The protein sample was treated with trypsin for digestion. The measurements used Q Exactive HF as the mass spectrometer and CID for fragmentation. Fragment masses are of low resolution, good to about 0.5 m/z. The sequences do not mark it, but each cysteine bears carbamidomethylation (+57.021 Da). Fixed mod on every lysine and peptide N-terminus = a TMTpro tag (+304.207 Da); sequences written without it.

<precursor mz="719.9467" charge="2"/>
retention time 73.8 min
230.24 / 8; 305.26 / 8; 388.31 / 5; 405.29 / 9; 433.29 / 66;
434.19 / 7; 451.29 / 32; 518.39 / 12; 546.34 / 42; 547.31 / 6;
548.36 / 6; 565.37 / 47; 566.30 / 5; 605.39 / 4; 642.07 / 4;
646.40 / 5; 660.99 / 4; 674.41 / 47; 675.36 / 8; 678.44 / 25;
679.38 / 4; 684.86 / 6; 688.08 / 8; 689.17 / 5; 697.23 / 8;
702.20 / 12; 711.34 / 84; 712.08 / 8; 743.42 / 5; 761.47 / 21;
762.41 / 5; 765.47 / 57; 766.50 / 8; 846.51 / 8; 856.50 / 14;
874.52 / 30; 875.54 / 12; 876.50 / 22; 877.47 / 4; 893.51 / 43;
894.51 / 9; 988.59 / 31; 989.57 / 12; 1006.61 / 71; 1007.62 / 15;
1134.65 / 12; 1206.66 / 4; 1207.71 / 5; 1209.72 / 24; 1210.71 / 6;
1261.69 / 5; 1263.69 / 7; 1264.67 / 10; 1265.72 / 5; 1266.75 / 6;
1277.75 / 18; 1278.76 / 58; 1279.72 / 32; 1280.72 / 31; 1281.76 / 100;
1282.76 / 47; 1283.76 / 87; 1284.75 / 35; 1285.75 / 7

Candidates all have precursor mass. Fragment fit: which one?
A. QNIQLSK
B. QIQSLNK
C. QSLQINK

B, namely QIQSLNK. The counts of b and y ions that match are 5 for A, 12 for B and 8 for C.

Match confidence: very high
Peak annotations: 711.34 [p-H2O 2+]; 1006.61 [y6]; 433.29 [b1]; 765.47 [y4]; 565.37 [y2]; 674.41 [b3]; 893.51 [y5]; 546.34 [b2]; 451.29 [y1]; 988.59 [b6]; 874.52 [b5]; 678.44 [y3]; 876.50 [y5-NH3]; 761.47 [b4]; 1007.62 [y6 isotope]; 856.50 [b5-H2O]; 518.39 [a2]; 405.29 [a1]; 894.51 [y5 isotope]; 766.50 [y4 isotope]; 675.36 [b3 isotope]; 846.51 [a5]; 743.42 [b4-H2O]; 646.40 [a3]; 762.41 [b4 isotope]; 566.30 [y2 isotope]; 877.47 [y5-NH3 isotope]; 679.38 [y3 isotope]